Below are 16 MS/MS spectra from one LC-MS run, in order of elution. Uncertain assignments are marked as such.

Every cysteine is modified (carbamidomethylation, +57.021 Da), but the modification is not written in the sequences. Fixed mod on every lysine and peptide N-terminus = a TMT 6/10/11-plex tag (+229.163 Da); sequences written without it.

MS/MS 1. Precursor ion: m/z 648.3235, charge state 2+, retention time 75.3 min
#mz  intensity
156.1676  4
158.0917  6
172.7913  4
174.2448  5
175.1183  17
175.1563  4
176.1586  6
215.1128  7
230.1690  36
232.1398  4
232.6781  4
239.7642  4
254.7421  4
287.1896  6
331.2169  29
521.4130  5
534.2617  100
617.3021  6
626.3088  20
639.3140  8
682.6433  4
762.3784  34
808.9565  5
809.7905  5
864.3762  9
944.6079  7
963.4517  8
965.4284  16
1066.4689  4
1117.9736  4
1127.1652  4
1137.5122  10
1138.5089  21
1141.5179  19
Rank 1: TTGTGDGSGTGR (high)
Modified residues: only the fixed ones
Annotated peaks: 175.1183 y(1) +R | 232.1398 y(2) +G | 534.2617 y(6) | 864.3762 y(10) | 965.4284 y(11) +T | 331.2169 b(1) +T | 762.3784 b(6) | 963.4517 b(9) +GSG | 158.0917 y(1)-NH3 | 215.1128 y(2)-NH3 | 639.3140 precursor-H2O 2+ | 230.1690 tag ion

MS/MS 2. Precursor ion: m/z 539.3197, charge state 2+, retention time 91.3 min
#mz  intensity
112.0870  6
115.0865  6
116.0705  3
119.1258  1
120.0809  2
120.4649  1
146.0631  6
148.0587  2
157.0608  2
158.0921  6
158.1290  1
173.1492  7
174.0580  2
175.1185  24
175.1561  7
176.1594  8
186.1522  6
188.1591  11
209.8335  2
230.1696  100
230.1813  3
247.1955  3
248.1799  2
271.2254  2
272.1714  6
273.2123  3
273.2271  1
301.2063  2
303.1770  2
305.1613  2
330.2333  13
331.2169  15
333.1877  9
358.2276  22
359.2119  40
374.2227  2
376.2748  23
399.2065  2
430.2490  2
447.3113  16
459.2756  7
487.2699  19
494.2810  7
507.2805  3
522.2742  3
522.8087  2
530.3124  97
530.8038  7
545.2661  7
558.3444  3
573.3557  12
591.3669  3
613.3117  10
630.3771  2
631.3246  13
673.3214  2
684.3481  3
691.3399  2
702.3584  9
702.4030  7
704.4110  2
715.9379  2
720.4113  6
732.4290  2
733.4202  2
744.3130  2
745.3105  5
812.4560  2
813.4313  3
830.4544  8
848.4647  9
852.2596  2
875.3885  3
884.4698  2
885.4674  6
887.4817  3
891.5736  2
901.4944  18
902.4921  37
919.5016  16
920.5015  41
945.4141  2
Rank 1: no peptide assigned

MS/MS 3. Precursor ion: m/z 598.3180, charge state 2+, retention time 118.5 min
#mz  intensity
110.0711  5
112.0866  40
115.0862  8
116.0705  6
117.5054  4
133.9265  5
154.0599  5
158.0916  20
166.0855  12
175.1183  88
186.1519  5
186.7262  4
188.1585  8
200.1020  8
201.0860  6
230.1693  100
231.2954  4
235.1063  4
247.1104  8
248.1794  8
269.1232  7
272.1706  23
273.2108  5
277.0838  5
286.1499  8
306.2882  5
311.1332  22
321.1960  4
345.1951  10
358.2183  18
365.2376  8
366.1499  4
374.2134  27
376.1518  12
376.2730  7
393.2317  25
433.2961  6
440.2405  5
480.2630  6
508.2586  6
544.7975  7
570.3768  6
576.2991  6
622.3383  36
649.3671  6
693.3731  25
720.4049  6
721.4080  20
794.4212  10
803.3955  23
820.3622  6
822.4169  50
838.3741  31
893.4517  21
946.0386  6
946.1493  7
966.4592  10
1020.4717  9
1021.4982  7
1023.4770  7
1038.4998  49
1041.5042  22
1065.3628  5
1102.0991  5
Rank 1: YTQAEAQR (moderate)
Annotated peaks: 175.1183 y(1) +R | 374.2134 y(3) +AQ | 803.3955 y(7) | 393.2317 b(1) +Y | 622.3383 b(3) +TQ | 693.3731 b(4) +A | 822.4169 b(5) +E | 893.4517 b(6) +A | 158.0916 y(1)-NH3 | 286.1499 y(2)-NH3 | 365.2376 a(1) | 794.4212 a(5) | 112.0866 imm(R-NH3) | 230.1693 tag ion

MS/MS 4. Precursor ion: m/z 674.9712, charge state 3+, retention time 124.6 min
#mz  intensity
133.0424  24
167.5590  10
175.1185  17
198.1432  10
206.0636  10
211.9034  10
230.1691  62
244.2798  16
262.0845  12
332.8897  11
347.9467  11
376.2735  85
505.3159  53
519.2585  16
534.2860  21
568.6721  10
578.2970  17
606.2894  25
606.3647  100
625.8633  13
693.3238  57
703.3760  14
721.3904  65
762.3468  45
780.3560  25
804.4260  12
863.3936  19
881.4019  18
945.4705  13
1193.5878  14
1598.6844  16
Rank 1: DSSSSSTCNM(+15.99)DTEK (very high)
Modified residues: oxidation on M10
Annotated peaks: 376.2735 y(1) +K | 505.3159 y(2) +E | 606.3647 y(3) +T | 721.3904 y(4) +D | 519.2585 b(3) +DSS | 606.2894 b(4) +S | 693.3238 b(5) +S | 780.3560 b(6) +S | 881.4019 b(7) +T | 703.3760 y(4)-H2O | 804.4260 y(5)-CH4SO | 762.3468 b(6)-H2O | 863.3936 b(7)-H2O | 578.2970 a(4) | 262.0845 internal-TC | 133.0424 imm(C(cam)) | 230.1691 tag ion

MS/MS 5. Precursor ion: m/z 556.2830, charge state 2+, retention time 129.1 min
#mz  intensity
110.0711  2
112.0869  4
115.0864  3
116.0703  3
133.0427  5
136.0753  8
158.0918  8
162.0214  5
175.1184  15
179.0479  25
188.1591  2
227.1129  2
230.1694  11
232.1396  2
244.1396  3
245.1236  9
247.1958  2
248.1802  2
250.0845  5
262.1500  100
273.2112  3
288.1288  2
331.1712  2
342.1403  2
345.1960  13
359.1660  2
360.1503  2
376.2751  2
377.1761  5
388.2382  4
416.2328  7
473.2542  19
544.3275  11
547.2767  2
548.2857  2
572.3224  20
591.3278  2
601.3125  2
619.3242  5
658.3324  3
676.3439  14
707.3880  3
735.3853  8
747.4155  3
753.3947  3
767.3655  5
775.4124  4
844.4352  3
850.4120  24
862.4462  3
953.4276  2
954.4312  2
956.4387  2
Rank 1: none found

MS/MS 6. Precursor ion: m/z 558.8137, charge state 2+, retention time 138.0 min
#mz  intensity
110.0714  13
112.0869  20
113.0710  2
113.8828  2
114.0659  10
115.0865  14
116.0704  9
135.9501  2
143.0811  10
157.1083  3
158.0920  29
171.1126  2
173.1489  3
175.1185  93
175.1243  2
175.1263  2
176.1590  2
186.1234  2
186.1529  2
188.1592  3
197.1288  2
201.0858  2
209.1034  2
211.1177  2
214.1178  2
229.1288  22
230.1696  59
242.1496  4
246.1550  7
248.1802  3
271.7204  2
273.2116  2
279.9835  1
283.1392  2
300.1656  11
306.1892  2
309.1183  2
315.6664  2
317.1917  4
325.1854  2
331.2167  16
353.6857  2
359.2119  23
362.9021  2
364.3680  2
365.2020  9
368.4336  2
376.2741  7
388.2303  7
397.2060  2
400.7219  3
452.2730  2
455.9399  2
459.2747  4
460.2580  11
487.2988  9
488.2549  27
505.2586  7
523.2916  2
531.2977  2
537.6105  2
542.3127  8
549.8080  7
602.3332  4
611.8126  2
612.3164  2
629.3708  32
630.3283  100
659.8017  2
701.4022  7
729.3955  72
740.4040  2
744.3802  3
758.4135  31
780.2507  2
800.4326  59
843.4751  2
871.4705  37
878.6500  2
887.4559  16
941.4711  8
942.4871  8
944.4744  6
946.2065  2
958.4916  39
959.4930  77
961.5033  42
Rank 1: EEAAVAAAR (high)
Modified residues: only the fixed ones
Annotated peaks: 175.1185 y(1) +R | 246.1550 y(2) +A | 317.1917 y(3) +A | 388.2303 y(4) +A | 487.2988 y(5) +V | 629.3708 y(7) +AA | 758.4135 y(8) +E | 359.2119 b(1) +E | 488.2549 b(2) +E | 630.3283 b(4) +AA | 729.3955 b(5) +V | 800.4326 b(6) +A | 871.4705 b(7) +A | 157.1083 y(1)-H2O | 158.0920 y(1)-NH3 | 229.1288 y(2)-NH3 | 300.1656 y(3)-NH3 | 740.4040 y(8)-H2O | 612.3164 b(4)-H2O | 331.2167 a(1) | 460.2580 a(2) | 531.2977 a(3) | 602.3332 a(4) | 701.4022 a(5) | 843.4751 a(7) | 549.8080 precursor-H2O 2+ | 115.0865 internal-AA-CO | 143.0811 internal-AA | 171.1126 internal-AV | 201.0858 internal-EA | 214.1178 internal-AAA | 242.1496 internal-AAV | 112.0869 imm(R-NH3) | 230.1696 tag ion

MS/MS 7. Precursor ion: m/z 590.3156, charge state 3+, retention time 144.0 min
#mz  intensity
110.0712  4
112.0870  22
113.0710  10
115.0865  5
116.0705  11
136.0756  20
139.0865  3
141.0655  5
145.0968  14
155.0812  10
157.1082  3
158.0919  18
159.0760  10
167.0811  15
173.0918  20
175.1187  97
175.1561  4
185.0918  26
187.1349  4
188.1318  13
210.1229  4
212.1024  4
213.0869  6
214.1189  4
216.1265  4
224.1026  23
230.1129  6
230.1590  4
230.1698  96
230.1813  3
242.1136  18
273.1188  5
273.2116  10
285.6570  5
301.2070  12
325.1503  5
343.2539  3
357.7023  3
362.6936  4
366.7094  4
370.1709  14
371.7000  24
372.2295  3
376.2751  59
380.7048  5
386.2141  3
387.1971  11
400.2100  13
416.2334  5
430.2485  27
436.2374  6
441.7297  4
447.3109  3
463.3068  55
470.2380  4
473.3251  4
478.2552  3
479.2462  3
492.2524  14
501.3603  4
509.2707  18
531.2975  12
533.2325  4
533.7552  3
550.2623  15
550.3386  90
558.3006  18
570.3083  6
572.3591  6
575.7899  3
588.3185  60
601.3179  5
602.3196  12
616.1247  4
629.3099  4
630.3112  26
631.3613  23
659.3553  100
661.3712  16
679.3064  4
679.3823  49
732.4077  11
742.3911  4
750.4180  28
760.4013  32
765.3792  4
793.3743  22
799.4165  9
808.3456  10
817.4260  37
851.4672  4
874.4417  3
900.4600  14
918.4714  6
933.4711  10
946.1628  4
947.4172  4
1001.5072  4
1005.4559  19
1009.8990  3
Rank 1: AETGATGTTAESSK (very high)
Modified residues: only the fixed ones
Annotated peaks: 376.2751 y(1) +K | 463.3068 y(2) +S | 550.3386 y(3) +S | 679.3823 y(4) +E | 750.4180 y(5) +A | 851.4672 y(6) +T | 301.2070 b(1) +A | 430.2485 b(2) +E | 531.2975 b(3) +T | 588.3185 b(4) +G | 659.3553 b(5) +A | 760.4013 b(6) +T | 817.4260 b(7) +G | 918.4714 b(8) +T | 661.3712 y(4)-H2O | 732.4077 y(5)-H2O | 366.7094 y(5)-H2O 2+ | 570.3083 b(4)-H2O | 742.3911 b(6)-H2O | 799.4165 b(7)-H2O | 900.4600 b(8)-H2O | 1001.5072 b(9)-H2O | 273.2116 a(1) | 631.3613 a(5) | 141.0655 internal-TG-H2O | 145.0968 internal-AT-CO | 155.0812 internal-AT-H2O | 159.0760 internal-TG | 173.0918 internal-AT | 212.1024 internal-TGA-H2O | 230.1129 internal-TGA | 230.1698 tag ion

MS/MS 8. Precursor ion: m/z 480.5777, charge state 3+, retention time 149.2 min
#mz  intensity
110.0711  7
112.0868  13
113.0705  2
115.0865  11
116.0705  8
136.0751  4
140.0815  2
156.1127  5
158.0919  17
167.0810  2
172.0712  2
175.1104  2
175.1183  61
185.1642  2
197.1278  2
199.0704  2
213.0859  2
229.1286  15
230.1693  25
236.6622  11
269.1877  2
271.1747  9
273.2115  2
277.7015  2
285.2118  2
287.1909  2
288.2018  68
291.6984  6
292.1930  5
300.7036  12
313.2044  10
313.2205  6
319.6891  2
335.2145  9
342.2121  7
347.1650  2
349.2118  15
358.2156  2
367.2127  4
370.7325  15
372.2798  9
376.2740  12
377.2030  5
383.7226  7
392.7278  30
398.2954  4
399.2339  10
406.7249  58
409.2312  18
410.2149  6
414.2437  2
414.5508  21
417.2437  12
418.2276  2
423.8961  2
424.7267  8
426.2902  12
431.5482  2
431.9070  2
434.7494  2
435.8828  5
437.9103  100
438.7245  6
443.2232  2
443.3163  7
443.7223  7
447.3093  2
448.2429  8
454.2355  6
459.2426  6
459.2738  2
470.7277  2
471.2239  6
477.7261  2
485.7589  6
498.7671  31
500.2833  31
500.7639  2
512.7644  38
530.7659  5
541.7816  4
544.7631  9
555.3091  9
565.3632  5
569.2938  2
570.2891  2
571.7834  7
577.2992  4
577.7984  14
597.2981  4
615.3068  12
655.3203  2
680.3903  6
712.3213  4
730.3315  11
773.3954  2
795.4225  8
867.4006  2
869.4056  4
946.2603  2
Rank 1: M(+15.99)LRDDM(+15.99)ELR (low)
Annotated peaks: 175.1183 y(1) +R | 288.2018 y(2) +L | 417.2437 y(3) +E | 377.2030 b(1) +M(+15.99) | 438.7245 b(5) 2+ | 158.0919 y(1)-NH3 | 271.1747 y(2)-NH3 | 399.2339 y(3)-H2O | 500.2833 y(4)-CH4SO | 615.3068 y(5)-CH4SO | 730.3315 y(6)-CH4SO | 426.2902 b(2)-CH4SO | 349.2118 a(1) | 459.2426 precursor-CH4SO 3+ | 112.0868 imm(R-NH3) | 230.1693 tag ion

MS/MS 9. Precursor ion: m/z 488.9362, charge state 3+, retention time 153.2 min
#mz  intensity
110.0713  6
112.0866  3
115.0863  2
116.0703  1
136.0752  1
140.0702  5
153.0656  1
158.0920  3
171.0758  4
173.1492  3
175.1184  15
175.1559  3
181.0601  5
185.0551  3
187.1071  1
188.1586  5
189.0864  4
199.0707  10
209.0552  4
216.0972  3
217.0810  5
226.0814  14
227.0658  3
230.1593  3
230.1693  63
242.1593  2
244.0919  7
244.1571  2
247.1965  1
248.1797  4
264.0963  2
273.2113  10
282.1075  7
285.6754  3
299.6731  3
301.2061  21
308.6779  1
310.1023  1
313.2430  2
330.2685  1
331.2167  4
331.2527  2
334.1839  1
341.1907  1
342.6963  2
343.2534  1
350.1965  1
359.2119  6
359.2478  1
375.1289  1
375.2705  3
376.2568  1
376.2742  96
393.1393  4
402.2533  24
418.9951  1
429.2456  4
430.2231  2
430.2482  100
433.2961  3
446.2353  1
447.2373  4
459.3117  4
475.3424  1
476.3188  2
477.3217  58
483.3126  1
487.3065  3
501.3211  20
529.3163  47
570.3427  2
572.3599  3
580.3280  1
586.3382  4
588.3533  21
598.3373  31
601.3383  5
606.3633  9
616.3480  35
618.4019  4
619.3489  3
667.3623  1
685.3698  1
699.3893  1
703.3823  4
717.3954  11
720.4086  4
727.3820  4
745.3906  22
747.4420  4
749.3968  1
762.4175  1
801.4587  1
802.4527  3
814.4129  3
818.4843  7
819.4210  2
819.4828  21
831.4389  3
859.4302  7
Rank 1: AEVSENETK (very high)
Modified residues: only the fixed ones
Annotated peaks: 376.2742 y(1) +K | 477.3217 y(2) +T | 606.3633 y(3) +E | 720.4086 y(4) +N | 301.2061 b(1) +A | 430.2482 b(2) +E | 529.3163 b(3) +V | 616.3480 b(4) +S | 745.3906 b(5) +E | 859.4302 b(6) +N | 359.2478 y(1)-NH3 | 459.3117 y(2)-H2O | 230.1593 y(2)-H2O 2+ | 588.3533 y(3)-H2O | 703.3823 y(4)-NH3 | 831.4389 y(5)-H2O | 598.3373 b(4)-H2O | 727.3820 b(5)-H2O | 273.2113 a(1) | 402.2533 a(2) | 501.3211 a(3) | 717.3954 a(5) | 187.1071 internal-VS | 189.0864 internal-SE-CO | 199.0707 internal-SE-H2O | 216.0972 internal-EN-CO | 217.0810 internal-SE | 226.0814 internal-EN-H2O | 244.0919 internal-EN | 230.1693 tag ion

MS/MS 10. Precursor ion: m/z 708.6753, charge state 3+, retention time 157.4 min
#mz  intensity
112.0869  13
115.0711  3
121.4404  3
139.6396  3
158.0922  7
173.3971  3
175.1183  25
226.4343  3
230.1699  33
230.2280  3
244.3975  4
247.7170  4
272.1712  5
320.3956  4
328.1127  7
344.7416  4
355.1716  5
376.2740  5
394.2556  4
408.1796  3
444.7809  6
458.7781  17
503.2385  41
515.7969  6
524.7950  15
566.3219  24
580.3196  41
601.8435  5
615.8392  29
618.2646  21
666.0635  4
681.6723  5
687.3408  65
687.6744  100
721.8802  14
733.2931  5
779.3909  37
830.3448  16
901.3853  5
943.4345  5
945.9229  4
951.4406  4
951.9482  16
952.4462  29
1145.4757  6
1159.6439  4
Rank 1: EKAEGGEAPDDM(+15.99)GGMR (moderate); else EKAEGGEAPDDMGGM(+15.99)R (very low)
Annotated peaks, taking the likeliest candidate: 175.1183 y(1) +R | 394.2556 b(3) 2+ +EKA | 458.7781 b(4) 2+ +E | 515.7969 b(6) 2+ +GG | 1159.6439 b(7) +E | 580.3196 b(7) 2+ | 615.8392 b(8) 2+ +A | 721.8802 b(10) 2+ +PD | 779.3909 b(11) 2+ +D | 158.0922 y(1)-NH3 | 503.2385 y(5)-CH4SO | 618.2646 y(6)-CH4SO | 733.2931 y(7)-CH4SO | 830.3448 y(8)-CH4SO | 901.3853 y(9)-CH4SO | 687.3408 precursor-CH4SO 3+ | 328.1127 internal-PDD | 112.0869 imm(R-NH3) | 230.1699 tag ion | 687.6744 precursor-CH4SO 3+ M+1

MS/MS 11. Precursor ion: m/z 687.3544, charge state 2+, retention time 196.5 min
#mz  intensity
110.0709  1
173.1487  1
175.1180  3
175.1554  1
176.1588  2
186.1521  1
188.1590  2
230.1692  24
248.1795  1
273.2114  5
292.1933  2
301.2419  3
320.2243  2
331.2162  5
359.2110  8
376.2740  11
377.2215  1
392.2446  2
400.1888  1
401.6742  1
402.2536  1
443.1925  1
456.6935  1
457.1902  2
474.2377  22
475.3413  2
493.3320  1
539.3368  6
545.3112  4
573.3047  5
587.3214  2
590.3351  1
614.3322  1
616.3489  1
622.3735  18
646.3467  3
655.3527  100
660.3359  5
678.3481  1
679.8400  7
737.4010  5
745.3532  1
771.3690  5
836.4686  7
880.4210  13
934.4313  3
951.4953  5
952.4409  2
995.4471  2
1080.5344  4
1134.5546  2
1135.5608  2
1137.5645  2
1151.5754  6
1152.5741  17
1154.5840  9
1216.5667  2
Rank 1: EDVDM(+15.99)YK (very high)
Modified residues: oxidation on M5
Annotated peaks: 376.2740 y(1) +K | 539.3368 y(2) +Y | 359.2110 b(1) +E | 474.2377 b(2) +D | 573.3047 b(3) +V | 622.3735 y(3)-CH4SO | 737.4010 y(4)-CH4SO | 836.4686 y(5)-CH4SO | 951.4953 y(6)-CH4SO | 771.3690 b(5)-CH4SO | 934.4313 b(6)-CH4SO | 331.2162 a(1) | 545.3112 a(3) | 655.3527 precursor-CH4SO 2+ | 678.3481 precursor-H2O 2+ | 230.1692 tag ion

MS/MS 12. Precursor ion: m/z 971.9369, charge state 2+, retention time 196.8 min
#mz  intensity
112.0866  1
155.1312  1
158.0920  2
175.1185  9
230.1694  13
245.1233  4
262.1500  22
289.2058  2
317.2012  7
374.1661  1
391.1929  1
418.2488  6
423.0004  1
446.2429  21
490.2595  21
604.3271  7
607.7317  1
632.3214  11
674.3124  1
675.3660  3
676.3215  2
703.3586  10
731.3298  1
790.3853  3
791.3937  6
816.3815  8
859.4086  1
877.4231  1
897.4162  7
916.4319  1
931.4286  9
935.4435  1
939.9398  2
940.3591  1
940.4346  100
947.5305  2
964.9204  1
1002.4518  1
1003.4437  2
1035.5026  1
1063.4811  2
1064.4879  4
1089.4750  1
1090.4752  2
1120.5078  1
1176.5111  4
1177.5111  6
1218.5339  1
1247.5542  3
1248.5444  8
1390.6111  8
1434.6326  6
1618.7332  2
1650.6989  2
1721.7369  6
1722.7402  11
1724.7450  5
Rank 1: SEWASSGEGM(+15.99)ADVESR (very high)
Modified residues: oxidation on M10
Annotated peaks: 175.1185 y(1) +R | 262.1500 y(2) +S | 391.1929 y(3) +E | 490.2595 y(4) +V | 676.3215 y(6) +AD | 317.2012 b(1) +S | 446.2429 b(2) +E | 632.3214 b(3) +W | 703.3586 b(4) +A | 790.3853 b(5) +S | 877.4231 b(6) +S | 1063.4811 b(8) +GE | 1120.5078 b(9) +G | 158.0920 y(1)-NH3 | 245.1233 y(2)-NH3 | 374.1661 y(3)-NH3 | 816.3815 y(8)-CH4SO | 1002.4518 y(10)-CH4SO | 1089.4750 y(11)-CH4SO | 1176.5111 y(12)-CH4SO | 859.4086 b(6)-H2O | 916.4319 b(7)-H2O | 289.2058 a(1) | 418.2488 a(2) | 604.3271 a(3) | 675.3660 a(4) | 939.9398 precursor-CH4SO 2+ | 112.0866 imm(R-NH3) | 230.1694 tag ion | 1177.5111 y(12)-CH4SO M+1

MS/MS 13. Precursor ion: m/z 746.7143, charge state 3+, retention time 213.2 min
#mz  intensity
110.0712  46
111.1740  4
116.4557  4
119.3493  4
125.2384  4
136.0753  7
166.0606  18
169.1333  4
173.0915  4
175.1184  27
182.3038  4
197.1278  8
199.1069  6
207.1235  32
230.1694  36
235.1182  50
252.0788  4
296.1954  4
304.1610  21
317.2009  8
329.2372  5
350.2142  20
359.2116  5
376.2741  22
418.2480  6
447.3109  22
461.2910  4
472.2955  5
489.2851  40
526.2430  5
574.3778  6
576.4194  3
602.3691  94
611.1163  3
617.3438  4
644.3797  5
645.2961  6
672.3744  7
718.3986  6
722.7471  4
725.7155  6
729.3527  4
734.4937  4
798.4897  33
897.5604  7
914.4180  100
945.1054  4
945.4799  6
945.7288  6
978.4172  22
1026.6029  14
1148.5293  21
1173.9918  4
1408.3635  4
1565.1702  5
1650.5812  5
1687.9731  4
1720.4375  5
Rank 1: STALPVVEPHPEM(+15.99)TAEER (very high)
Modified residues: oxidation on M13
Annotated peaks: 175.1184 y(1) +R | 304.1610 y(2) +E | 978.4172 y(8) | 317.2009 b(1) +S | 418.2480 b(2) +T | 489.2851 b(3) +A | 602.3691 b(4) +L | 798.4897 b(6) +PV | 897.5604 b(7) +V | 1026.6029 b(8) +E | 914.4180 y(8)-CH4SO | 1148.5293 y(10)-CH4SO | 461.2910 a(3) | 574.3778 a(4) | 296.1954 internal-PVV | 110.0712 imm(H) | 230.1694 tag ion

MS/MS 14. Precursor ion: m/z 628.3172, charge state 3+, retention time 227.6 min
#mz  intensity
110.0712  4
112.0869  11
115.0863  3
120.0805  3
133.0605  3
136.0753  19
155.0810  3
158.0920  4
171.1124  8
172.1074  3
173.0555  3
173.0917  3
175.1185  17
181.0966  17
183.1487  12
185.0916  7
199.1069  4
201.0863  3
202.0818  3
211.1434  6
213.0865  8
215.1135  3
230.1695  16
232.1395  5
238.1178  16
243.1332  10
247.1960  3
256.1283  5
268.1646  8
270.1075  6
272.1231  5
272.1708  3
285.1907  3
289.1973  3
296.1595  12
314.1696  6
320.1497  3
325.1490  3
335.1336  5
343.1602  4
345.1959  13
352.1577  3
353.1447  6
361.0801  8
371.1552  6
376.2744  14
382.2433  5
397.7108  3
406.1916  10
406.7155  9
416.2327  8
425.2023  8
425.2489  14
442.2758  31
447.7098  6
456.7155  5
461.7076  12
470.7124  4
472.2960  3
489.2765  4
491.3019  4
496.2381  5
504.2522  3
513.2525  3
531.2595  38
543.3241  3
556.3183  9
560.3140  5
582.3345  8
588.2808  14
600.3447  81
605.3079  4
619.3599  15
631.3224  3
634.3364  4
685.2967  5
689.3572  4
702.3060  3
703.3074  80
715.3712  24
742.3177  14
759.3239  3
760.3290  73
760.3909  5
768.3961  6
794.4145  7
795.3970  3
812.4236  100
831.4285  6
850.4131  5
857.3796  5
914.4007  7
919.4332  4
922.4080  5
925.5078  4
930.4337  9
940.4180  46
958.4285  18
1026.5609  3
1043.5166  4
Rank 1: DADGDGPTLPDGTPIGR (very high)
Modified residues: only the fixed ones
Annotated peaks: 175.1185 y(1) +R | 232.1395 y(2) +G | 442.2758 y(4) +PI | 543.3241 y(5) +T | 600.3447 y(6) +G | 715.3712 y(7) +D | 812.4236 y(8) +P | 406.7155 y(8) 2+ | 925.5078 y(9) +L | 1026.5609 y(10) +T | 345.1959 b(1) +D | 416.2327 b(2) +A | 531.2595 b(3) +D | 588.2808 b(4) +G | 703.3074 b(5) +D | 760.3290 b(6) +G | 857.3796 b(7) +P | 958.4285 b(8) +T | 158.0920 y(1)-NH3 | 215.1135 y(2)-NH3 | 425.2489 y(4)-NH3 | 582.3345 y(6)-H2O | 794.4145 y(8)-H2O | 795.3970 y(8)-NH3 | 397.7108 y(8)-H2O 2+ | 513.2525 b(3)-H2O | 685.2967 b(5)-H2O | 742.3177 b(6)-H2O | 940.4180 b(8)-H2O | 930.4337 a(8) | 155.0810 internal-GP | 171.1124 internal-IG | 173.0555 internal-DG | 181.0966 internal-PT-H2O | 183.1487 internal-LP-CO | 185.0916 internal-PD-CO | 199.1069 internal-PT | 211.1434 internal-LP | 213.0865 internal-PD | 238.1178 internal-GPT-H2O | 256.1283 internal-GPT | 268.1646 internal-PIG | 270.1075 internal-DGP | 371.1552 internal-DGPT | 112.0869 imm(R-NH3) | 230.1695 tag ion

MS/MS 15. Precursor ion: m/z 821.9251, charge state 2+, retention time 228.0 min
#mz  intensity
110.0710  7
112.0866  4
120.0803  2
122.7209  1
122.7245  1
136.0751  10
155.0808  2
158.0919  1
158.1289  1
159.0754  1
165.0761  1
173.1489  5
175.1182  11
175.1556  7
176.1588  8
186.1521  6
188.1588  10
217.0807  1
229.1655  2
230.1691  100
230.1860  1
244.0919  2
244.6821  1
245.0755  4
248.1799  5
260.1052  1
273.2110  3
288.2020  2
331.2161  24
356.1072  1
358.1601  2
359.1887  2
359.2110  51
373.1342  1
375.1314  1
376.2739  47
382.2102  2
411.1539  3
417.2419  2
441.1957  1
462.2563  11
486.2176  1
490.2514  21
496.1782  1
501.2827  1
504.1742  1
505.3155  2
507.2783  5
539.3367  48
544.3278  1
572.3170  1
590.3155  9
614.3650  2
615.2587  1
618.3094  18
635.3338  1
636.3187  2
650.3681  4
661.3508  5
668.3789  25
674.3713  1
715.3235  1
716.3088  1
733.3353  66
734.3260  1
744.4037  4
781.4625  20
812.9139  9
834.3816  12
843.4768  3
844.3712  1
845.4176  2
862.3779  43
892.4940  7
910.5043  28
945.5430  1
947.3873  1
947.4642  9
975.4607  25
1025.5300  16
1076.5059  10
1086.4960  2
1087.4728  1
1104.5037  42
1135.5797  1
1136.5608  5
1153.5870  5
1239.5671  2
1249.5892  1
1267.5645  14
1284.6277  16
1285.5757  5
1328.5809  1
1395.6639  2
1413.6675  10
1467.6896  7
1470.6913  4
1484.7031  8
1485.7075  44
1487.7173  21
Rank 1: EMQDELEYK (very high)
Modified residues: only the fixed ones
Annotated peaks: 376.2739 y(1) +K | 539.3367 y(2) +Y | 668.3789 y(3) +E | 781.4625 y(4) +L | 910.5043 y(5) +E | 1025.5300 y(6) +D | 1153.5870 y(7) +Q | 1284.6277 y(8) +M | 359.2110 b(1) +E | 490.2514 b(2) +M | 618.3094 b(3) +Q | 733.3353 b(4) +D | 862.3779 b(5) +E | 975.4607 b(6) +L | 1104.5037 b(7) +E | 1267.5645 b(8) +Y | 650.3681 y(3)-H2O | 892.4940 y(5)-H2O | 1135.5797 y(7)-H2O | 1136.5608 y(7)-NH3 | 715.3235 b(4)-H2O | 716.3088 b(4)-NH3 | 844.3712 b(5)-H2O | 1086.4960 b(7)-H2O | 1087.4728 b(7)-NH3 | 331.2161 a(1) | 462.2563 a(2) | 590.3155 a(3) | 834.3816 a(5) | 947.4642 a(6) | 1076.5059 a(7) | 1239.5671 a(8) | 812.9139 precursor-H2O 2+ | 217.0807 internal-DE-CO | 244.0919 internal-QD | 245.0755 internal-DE | 260.1052 internal-MQ | 358.1601 internal-DEL | 373.1342 internal-QDE | 375.1314 internal-MQD | 486.2176 internal-QDEL | 504.1742 internal-MQDE | 136.0751 imm(Y) | 230.1691 tag ion

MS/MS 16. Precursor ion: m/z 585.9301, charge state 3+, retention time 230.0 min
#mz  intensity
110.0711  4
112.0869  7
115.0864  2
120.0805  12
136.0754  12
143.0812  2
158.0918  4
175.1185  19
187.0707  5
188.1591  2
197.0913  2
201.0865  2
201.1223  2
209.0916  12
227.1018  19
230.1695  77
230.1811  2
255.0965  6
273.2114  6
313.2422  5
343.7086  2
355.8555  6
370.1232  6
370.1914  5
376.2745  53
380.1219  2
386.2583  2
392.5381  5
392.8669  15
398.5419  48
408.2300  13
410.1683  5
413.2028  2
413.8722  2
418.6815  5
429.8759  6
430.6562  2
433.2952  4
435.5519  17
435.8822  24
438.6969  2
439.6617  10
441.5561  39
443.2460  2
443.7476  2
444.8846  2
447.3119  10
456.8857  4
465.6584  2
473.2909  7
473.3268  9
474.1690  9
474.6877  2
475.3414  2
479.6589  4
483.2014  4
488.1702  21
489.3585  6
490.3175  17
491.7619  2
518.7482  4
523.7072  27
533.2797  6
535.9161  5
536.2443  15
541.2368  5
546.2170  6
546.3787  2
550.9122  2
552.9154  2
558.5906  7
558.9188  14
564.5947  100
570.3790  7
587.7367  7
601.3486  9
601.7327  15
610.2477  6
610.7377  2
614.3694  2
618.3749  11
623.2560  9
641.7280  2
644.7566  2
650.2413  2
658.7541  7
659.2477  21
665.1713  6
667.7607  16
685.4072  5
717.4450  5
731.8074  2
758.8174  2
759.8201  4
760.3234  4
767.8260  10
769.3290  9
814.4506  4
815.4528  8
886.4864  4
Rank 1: no reliable match

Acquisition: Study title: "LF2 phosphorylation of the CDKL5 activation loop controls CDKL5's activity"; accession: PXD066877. The analysed material came from Chlamydomonas reinhardtii. The sample: method: TMT 6-plex, Q Exactive Plus. Digestion enzyme: trypsin. Peptides were fragmented with HCD.